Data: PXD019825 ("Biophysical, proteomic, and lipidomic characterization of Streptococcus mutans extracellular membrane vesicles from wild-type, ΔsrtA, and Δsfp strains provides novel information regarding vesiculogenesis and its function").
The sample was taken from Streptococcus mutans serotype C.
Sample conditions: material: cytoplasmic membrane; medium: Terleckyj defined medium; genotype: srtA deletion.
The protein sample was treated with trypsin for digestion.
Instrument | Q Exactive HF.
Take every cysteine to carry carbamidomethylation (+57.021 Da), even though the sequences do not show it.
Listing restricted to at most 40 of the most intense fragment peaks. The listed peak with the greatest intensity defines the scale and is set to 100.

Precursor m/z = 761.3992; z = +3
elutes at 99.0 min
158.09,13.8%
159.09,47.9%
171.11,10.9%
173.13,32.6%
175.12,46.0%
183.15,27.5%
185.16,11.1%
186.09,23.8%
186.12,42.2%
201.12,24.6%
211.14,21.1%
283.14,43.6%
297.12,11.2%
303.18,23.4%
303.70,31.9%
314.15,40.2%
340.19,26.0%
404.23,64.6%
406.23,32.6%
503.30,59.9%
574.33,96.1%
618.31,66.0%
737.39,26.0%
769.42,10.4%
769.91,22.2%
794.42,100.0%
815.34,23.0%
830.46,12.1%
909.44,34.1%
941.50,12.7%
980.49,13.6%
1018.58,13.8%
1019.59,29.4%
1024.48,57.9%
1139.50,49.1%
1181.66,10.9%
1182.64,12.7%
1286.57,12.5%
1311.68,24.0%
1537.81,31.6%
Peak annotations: none
Best hit: unidentified